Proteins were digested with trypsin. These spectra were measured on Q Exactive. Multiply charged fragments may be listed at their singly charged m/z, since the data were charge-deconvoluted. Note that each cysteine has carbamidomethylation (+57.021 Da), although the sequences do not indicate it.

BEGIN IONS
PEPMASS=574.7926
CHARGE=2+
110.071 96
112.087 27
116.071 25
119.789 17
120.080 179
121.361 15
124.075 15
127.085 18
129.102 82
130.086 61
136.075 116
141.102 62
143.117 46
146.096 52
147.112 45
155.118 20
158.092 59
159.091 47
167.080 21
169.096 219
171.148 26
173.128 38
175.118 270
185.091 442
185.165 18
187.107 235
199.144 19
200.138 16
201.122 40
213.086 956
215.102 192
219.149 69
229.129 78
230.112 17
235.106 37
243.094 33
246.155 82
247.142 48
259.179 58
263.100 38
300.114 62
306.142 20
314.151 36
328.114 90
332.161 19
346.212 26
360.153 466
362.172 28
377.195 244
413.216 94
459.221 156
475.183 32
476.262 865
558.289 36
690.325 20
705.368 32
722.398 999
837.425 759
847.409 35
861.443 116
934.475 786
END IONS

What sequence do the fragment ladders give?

For precursor m/z 574.7926 and charge 2+: neutral mass 1147.571 Da.

Series: y; read from: C-terminus; start: water plus a proton (19.018):
y1 175.118: +156.100 = R
y2 246.155: +71.037 = A
y3 377.195: +131.040 = M
y4 476.262: +99.067 = V
y6 722.398: +246.136 = tentatively F + V, order unknown
y7 837.425: +115.027 = D
y8 934.475: +97.050 = P
The gap from the last y ion to the whole peptide (MH+) is 214.10, which corresponds to tentatively D + V, order unknown

Together the steps give {214.10}PD{246.136}VMAR, with each open stretch written as its mass.

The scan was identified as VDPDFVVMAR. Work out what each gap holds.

214.10 = VD (calculated 214.095)
246.136 = FV (calculated 246.137)
The whole peptide comes to 1147.570 Da, against 1147.571 measured.

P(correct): 0.99
Matched peaks:
| m/z | ion |
|---|---|
| 722.40 | y6 |
| 213.09 | internal DP |
| 476.26 | y4 |
| 934.48 | y8 |
| 837.43 | y7 |
| 360.15 | internal PDF |
| 185.09 | internal DP-CO |
| 175.12 | y1 |
| 377.20 | y3 |
| 187.11 | a2 |
| 215.10 | b2 |
| 120.08 | imm F |
| 459.22 | internal PDFV |
| 328.11 | internal DPD |
| 246.16 | y2 |
| 229.13 | y2-NH3 |
| 219.15 | internal FV-CO |
| 158.09 | y1-NH3 |
| 247.14 | internal FV |
| 263.10 | internal DF |
| 235.11 | internal DF-CO |
| 558.29 | internal PDFVV |
| 705.37 | y6-NH3 |
| 475.18 | internal DPDF |
| 362.17 | internal DFV |
| 112.09 | imm R-NH3 |
| 171.15 | internal VV-CO |
| 346.21 | internal FVV |
| 199.14 | internal VV |